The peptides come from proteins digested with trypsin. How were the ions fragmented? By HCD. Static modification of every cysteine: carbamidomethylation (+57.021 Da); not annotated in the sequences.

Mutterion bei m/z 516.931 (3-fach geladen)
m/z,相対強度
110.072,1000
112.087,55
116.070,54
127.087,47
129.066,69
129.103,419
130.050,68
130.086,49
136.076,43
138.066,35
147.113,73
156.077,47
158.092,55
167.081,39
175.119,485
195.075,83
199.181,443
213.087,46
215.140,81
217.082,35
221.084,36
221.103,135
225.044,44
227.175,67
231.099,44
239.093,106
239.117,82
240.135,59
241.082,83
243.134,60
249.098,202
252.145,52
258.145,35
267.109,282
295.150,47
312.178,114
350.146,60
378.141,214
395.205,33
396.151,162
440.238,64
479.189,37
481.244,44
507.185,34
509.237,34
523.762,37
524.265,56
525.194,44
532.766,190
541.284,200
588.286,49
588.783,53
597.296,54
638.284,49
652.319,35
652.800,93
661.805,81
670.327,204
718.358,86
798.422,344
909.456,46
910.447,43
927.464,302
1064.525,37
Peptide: LLEEHEKETQHR
Assignment confidence: 99%
Theoretical neutral mass: 1547.7692 Da; Share of listed intensity explained: 73%; Bonds covered: 9 of 11; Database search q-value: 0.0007; Precursor neutral mass: 1547.771 Da; Specificity: one end was not made by the enzyme
Explained peaks: 175.119 y1, 312.178 y2, 440.238 y3, 541.284 y4, 670.327 y5, 798.422 y6, 927.464 y7, 1064.525 y8, 532.766 y8 2+, 661.805 y10 2+, 227.175 b2, 158.092 y1-NH3, 295.150 y2-NH3, 652.319 y5-H2O, 909.456 y7-H2O, 910.447 y7-NH3, 523.762 y8-H2O 2+, 588.286 y9-H2O 2+, 652.800 y10-H2O 2+, 199.181 a2, 213.087 ET-H2O internal, 215.140 LE-CO internal, 231.099 ET internal, 240.135 EK-H2O internal, 243.134 LE internal, 249.098 EH-H2O internal, 258.145 EK internal, 267.109 EH internal, 378.141 EEH-H2O internal, 395.205 HEK internal, 396.151 EEH internal, 509.237 LEEH internal, 525.194 EEHE internal, 110.072 immonium H, 112.087 immonium R-NH3, 588.783 y9-H2O 2+ iso1